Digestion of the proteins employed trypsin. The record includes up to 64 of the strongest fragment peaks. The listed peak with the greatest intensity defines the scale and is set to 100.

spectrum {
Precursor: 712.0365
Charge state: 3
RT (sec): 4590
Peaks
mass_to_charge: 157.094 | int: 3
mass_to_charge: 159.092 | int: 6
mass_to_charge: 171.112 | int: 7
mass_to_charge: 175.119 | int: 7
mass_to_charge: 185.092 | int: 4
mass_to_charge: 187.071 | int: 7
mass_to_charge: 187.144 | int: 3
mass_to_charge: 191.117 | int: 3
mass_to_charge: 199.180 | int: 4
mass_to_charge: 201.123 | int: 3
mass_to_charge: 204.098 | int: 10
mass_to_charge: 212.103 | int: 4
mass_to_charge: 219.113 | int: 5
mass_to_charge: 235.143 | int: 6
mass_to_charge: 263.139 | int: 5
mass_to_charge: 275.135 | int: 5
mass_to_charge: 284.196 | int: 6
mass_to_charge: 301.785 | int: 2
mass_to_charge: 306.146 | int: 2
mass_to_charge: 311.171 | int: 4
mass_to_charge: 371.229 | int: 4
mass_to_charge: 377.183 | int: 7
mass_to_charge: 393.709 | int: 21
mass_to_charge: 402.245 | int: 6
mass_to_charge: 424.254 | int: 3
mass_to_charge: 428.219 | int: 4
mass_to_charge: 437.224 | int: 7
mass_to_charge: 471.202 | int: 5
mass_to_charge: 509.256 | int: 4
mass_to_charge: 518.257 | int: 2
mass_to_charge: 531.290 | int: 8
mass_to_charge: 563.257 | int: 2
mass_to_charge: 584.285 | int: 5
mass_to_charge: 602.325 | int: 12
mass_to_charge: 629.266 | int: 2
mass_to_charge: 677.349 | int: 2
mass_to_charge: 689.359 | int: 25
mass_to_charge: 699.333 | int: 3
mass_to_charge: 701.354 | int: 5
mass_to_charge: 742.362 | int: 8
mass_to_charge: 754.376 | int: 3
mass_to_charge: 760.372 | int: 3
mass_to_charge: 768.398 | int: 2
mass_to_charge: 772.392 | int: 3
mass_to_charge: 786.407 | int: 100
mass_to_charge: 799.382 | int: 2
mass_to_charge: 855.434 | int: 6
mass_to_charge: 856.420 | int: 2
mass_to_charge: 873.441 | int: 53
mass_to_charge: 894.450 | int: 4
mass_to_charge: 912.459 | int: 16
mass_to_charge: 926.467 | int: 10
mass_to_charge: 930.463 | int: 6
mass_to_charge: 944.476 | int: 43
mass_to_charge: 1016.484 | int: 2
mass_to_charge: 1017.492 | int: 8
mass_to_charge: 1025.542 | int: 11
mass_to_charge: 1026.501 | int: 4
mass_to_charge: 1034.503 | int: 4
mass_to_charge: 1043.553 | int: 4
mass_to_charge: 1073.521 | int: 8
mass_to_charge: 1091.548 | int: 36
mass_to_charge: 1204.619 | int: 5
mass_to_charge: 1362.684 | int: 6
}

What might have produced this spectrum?
GLLSAC(+57.02)VAGTIFASPSAEQVR (0.99)

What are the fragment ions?
171.112 b2+; 175.119 y1+; 185.092 internal-SP; 191.117 internal-FA-CO; 201.123 internal-LS; 219.113 internal-FA; 284.196 b3+; 306.146 internal-FAS; 371.229 b4+; 393.709 y7++; 402.245 y3+; 424.254 b5-H2O+; 428.219 y8-H2O++; 437.224 y8++; 531.290 y4+; 584.285 b6-H2O+; 602.325 y5+; 689.359 y6+; 701.354 b7+; 768.398 y7-H2O+; 772.392 b8+; 786.407 y7+; 855.434 y8-H2O+; 856.420 y8-NH3+; 873.441 y8+; 912.459 b10-H2O+; 926.467 y9-H2O+; 930.463 b10+; 944.476 y9+; 1025.542 b11-H2O+; 1043.553 b11+; 1073.521 y10-H2O+; 1091.548 y10+; 1204.619 y11+; 1362.684 y13+

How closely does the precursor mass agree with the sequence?
The calculated m/z equals 712.0369; accordingly, the error equals -0.5 ppm.